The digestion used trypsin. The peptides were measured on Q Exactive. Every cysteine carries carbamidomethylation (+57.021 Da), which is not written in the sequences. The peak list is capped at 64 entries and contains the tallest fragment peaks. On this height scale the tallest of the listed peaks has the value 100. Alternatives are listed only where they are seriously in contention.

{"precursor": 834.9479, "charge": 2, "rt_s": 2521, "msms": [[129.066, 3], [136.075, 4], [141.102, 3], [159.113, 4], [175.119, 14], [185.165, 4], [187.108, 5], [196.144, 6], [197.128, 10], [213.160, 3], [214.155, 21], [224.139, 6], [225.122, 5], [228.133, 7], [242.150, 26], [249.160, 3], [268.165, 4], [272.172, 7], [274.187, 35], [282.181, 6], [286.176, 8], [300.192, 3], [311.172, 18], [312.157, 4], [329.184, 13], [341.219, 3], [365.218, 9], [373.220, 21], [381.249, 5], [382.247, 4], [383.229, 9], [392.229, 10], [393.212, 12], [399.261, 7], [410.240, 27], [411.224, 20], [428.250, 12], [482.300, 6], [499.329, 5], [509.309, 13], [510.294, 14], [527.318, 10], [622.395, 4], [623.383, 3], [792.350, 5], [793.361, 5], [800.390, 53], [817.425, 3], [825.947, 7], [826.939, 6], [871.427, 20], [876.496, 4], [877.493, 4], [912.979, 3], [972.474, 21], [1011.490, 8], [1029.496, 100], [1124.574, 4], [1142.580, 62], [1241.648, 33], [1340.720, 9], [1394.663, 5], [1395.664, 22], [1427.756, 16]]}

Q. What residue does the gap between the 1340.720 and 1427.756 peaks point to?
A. A difference of 87.036 is observed; it matches serine (S), residue mass 87.032.

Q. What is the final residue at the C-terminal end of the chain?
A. That is arginine (R).

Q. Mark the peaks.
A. y1 175.119, y2 272.172, y3 373.220, y8 800.390, y9 871.427, y10 972.474, y11 1029.496, y12 1142.580, y13 1241.648, y14 1340.720, y15 1427.756, b2 242.150, b3 329.184, b4 428.250, b5 527.318, y11-H2O 1011.490, y12-H2O 1124.574, b2-H2O 224.139, b2-NH3 225.122, b3-H2O 311.172, b3-NH3 312.157, b4-H2O 410.240, b4-NH3 411.224, b5-H2O 509.309, b5-NH3 510.294, b6-H2O 622.395, b6-NH3 623.383, a2 214.155, precursor-H2O++ 825.947, internal-SV-CO 159.113, internal-VI-CO 185.165, internal-SV 187.108, internal-VI 213.160, internal-SVV-H2O 268.165, internal-LSV-H2O 282.181, internal-SVV 286.176, internal-LSV 300.192, internal-LSVV 399.261

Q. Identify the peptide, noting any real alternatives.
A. QLSVVIGTAPASGDTPR (0.99)

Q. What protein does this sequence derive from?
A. non-specific serine/threonine protein kinase (FRAAL4415, Q0RHH0), residues 555 to 571.

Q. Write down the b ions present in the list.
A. b2, b3, b4 and b5.

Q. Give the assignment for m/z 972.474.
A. Assignment for m/z 972.474: y10, i.e. the last 10 residues (TAPASGDTPR), charge 1+.

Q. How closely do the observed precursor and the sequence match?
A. The expected m/z is 834.9494, making the error -1.8 ppm.